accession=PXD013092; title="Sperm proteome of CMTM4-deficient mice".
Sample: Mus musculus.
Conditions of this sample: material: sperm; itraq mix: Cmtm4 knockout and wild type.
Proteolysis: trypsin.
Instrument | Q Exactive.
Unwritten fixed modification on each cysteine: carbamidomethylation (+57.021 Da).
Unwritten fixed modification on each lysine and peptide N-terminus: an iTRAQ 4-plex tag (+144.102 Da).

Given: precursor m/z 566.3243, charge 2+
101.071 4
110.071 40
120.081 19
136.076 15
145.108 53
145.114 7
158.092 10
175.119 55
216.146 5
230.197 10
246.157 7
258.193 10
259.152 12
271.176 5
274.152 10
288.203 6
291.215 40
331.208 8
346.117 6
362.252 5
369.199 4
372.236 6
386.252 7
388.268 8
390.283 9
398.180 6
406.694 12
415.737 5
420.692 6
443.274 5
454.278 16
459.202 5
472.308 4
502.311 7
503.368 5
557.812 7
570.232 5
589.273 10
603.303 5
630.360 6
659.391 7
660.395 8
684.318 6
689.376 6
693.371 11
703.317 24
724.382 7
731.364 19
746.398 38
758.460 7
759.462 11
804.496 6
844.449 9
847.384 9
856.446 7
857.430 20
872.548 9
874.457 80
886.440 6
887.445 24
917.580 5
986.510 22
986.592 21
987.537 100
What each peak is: y1 (175.119); y2 (288.203); y5 (689.376); y6 (746.398); y7 (874.457); b1 (258.193); b2 (386.252); b3 (443.274); b4 (603.303); b5 (731.364); b6 (844.449); y1-NH3 (158.092); y2-NH3 (271.176); y7-NH3 (857.430); a1 (230.197); p-NH3++ (557.812); int. QGC (346.117); int. GCQL (459.202); Q immonium (101.071); cleaved tag (145.108)
Peptide: IQGCQLLR, probability 0.99
Calculated mass: 1130.6352 Da
Mass error: -1.0 ppm
Bonds covered: 7 of 7
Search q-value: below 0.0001
Protein: Beta-galactosidase-1-like protein 3 (Glb1l3, A2RSQ1)
Protein's organism: Mus musculus
Neutral mass: 1130.634 Da